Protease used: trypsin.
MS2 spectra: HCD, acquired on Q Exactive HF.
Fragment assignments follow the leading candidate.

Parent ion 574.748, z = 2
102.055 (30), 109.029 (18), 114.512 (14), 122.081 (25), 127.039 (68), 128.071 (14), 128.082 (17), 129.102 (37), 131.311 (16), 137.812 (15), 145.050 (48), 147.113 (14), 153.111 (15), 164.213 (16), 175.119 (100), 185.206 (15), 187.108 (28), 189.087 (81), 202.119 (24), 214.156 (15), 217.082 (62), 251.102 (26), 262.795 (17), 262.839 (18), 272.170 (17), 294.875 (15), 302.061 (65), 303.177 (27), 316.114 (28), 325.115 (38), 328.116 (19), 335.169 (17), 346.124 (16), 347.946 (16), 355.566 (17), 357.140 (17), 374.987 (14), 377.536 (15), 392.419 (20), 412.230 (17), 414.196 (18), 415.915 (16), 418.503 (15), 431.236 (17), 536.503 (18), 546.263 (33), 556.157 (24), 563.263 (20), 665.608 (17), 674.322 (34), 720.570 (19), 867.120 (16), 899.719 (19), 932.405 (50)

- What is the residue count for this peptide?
  Length: 9 residues.

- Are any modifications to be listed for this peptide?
  Nope.

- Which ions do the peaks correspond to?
  175.119: y1+ +R
303.177: y2+ +Q
431.236: y3+ +Q
546.263: y4+ +D
674.322: y5+ +Q
932.405: y7+ +EE
217.082: b2+ +SE
346.124: b3+ +E
328.116: b3-H2O+
189.087: a2+
102.055: imm(E)

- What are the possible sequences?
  {"SEEEQDQQR": 0.99}

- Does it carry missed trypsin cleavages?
  None present.

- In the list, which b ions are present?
  b2 and b3.